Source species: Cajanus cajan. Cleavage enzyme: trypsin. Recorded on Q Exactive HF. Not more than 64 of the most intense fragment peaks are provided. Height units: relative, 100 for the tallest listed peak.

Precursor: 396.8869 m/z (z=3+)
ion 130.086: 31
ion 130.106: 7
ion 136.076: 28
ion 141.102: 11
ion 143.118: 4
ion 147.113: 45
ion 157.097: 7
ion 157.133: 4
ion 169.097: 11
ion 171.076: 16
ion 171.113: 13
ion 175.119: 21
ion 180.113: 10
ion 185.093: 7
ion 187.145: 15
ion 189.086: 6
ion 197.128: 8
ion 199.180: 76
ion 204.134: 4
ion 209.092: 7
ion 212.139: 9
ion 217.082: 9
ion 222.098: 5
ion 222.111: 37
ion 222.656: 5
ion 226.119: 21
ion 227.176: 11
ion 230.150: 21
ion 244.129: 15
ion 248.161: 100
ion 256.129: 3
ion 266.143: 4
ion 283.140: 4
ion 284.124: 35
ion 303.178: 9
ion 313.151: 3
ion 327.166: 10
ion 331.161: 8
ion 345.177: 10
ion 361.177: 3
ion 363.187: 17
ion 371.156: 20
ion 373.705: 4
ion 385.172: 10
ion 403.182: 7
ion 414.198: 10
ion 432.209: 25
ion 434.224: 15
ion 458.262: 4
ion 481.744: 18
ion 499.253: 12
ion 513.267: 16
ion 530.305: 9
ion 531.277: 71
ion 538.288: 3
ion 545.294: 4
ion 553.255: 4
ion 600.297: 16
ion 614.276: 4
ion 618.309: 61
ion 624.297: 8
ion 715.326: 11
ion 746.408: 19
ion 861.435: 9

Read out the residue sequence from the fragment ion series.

Taking the precursor at m/z 396.8869 with its charge of 3+, we get a neutral mass of 1187.639 Da.

Stepping through the y ions from the C-terminus, beginning from water plus a proton (19.018):
y1 147.113: +128.095 = K
y2 248.161: +101.048 = T
y3 363.187: +115.026 = D
y4 434.224: +71.037 = A
y5 531.277: +97.053 = P
y6 618.309: +87.032 = S
y7 746.408: +128.099 = K
y8 861.435: +115.027 = D
Subtract the last y ion from the whole peptide (MH+): 327.21 = residues left unassigned

The steps fix [327.21]DKSPADTK, where a mass stands for residues that they leave open.

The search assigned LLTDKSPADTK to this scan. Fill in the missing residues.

- LLT: calculated 327.216, observed 327.21
The whole peptide comes to 1187.640 Da, against 1187.639 measured.

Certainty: confident, 99%
Peak assignments: y1 (147.113), y2 (248.161), y3 (363.187), y4 (434.224), y5 (531.277), y5++ (266.143), y6 (618.309), y7 (746.408), y7++ (373.705), y8 (861.435), y9++ (481.744), y10++ (538.288), b2 (227.176), y1-NH3 (130.086), y2-H2O (230.150), y3-H2O (345.177), y5-H2O (513.267), y6-H2O (600.297), a2 (199.180), internal-PA-CO (141.102), internal-SP-CO (157.097), internal-PA (169.097), internal-SP (185.093), internal-TD-CO (189.086), internal-TD (217.082), internal-DK (244.129), internal-SPA (256.129), internal-PAD (284.124), internal-DKS-H2O (313.151), internal-DKS (331.161), internal-SPAD (371.156), internal-PADT (385.172), internal-TDKS (432.209), internal-LTDK (458.262)